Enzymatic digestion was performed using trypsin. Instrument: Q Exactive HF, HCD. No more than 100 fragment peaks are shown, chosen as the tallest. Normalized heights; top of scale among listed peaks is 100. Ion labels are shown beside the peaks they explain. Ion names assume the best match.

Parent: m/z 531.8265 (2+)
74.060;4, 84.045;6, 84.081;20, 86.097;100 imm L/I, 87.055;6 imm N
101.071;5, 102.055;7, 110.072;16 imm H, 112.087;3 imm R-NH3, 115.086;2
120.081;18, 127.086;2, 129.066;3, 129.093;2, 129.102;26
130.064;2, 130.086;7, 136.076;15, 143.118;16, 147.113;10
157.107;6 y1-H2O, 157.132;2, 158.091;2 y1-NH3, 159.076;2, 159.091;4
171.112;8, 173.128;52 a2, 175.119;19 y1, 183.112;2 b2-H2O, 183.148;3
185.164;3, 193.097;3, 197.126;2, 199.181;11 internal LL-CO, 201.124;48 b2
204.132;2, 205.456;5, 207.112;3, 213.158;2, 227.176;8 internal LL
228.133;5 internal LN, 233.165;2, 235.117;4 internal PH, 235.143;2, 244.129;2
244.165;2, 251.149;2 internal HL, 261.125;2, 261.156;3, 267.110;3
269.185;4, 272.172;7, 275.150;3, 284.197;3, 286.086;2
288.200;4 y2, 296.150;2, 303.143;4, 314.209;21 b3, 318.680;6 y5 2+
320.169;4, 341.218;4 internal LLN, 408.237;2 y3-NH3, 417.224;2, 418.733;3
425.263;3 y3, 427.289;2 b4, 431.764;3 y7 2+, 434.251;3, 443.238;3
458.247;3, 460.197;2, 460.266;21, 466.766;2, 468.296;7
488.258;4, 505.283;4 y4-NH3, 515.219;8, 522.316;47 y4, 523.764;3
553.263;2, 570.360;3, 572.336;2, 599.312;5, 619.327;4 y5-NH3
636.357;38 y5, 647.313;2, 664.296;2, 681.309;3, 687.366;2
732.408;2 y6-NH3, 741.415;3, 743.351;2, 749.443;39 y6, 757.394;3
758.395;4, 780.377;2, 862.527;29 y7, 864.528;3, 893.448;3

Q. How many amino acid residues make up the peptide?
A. The peptide is 9 residues long.

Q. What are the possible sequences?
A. SLLLNPHLR
Reliability: near certain
Other contenders: none in contention

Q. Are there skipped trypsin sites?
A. No missed sites.

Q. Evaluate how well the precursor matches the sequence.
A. The calculated m/z comes out at 531.8246, for an error of +3.7 ppm.

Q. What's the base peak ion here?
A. For m/z 86.097, the assignment is imm L/I: the immonium ion of leucine or isoleucine.

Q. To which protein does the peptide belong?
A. Zinc finger HIT domain-containing protein 3 (ZNHIT3, Q15649), residues 103 to 111.